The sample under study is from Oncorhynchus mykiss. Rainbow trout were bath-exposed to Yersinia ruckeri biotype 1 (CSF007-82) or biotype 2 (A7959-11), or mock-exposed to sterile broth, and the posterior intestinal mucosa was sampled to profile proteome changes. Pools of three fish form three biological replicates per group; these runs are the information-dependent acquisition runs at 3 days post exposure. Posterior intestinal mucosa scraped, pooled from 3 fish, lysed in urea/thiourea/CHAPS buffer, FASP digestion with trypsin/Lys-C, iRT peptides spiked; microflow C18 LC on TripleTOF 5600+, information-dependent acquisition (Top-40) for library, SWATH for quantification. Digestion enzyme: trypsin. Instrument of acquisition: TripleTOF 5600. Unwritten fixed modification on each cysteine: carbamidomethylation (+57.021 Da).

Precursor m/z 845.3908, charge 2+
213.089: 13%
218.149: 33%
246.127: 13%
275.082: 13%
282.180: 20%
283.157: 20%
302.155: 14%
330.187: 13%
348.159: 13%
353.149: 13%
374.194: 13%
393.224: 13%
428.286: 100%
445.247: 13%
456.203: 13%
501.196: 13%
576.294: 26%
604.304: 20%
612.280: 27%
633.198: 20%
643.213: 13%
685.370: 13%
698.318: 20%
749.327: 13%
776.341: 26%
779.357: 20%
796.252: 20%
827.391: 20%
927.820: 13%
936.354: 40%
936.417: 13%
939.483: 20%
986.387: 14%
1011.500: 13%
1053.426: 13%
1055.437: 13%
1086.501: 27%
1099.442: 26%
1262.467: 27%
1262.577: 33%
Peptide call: AFTFHGDCYYPLAK, very high, 99%
Monoisotopic mass: 1688.7657 Da
Precursor neutral mass: 1688.767 Da
Assigned peaks: 218.149 y2+, 282.180 internal PLA, 302.155 b3-H2O+, 428.286 y4+, 445.247 internal YPLA, 612.280 y10++, 776.341 b7+, 936.354 b8+, 1086.501 y9+, 1099.442 b9+